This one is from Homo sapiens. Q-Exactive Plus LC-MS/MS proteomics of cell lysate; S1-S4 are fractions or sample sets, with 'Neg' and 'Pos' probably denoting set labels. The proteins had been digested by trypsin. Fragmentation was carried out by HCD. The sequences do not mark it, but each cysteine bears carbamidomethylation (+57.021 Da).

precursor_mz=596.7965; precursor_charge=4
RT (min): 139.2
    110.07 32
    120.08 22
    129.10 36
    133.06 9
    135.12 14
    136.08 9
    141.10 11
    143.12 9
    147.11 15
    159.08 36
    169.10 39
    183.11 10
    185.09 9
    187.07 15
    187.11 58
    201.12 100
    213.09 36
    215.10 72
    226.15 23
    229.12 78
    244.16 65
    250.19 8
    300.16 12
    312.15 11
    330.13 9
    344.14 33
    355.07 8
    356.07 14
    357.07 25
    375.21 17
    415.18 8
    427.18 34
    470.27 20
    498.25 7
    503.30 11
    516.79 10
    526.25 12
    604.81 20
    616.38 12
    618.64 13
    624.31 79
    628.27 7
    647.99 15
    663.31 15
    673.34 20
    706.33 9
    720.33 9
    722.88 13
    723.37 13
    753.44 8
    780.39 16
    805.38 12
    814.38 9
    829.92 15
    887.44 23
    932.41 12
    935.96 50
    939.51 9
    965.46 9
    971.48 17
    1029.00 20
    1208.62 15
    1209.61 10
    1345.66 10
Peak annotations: 147.11: y1 +K; 244.16: y2 +P; 375.21: y3 +M; 503.30: y4 +K; 616.38: y5 +L; 753.44: y6 +H; 939.51: y7 +W; 470.27: y7++; 1208.62: y10 +GPD; 604.81: y10++; 673.34: y11++ +H; 722.88: y12++ +V; 780.39: y13++ +D; 829.92: y14++ +V; 887.44: y15++ +D; 935.96: y16++ +P; 624.31: y16+++; 971.48: y17++ +A; 647.99: y17+++; 1029.00: y18++ +D; 215.10: b2 +VD; 129.10: y1-H2O; 226.15: y2-H2O; 187.11: a2; 141.10: AP-CO internal; 159.08: DA-CO internal; 169.10: AP internal; 185.09: PD-CO internal; 187.07: DA internal; 201.12: DI-CO internal; 213.09: PD internal; 229.12: DI internal; 300.16: IDA internal; 312.15: PDV internal; 330.13: DVD internal; 344.14: DID internal; 415.18: DIDA internal; 427.18: PDVD internal; 526.25: PDVDV internal; 663.31: PDVDVH internal; 110.07: H immonium
Top candidate: VDIDAPDVDVHGPDWHLKMPK
Posterior probability: 0.70
Other possibilities: VDIN(deam)APDVDVHGPDWHLKMPK (0.20)
More than one peptide fits the precursor and some of the fragments.
Neutral mass: 2383.157 Da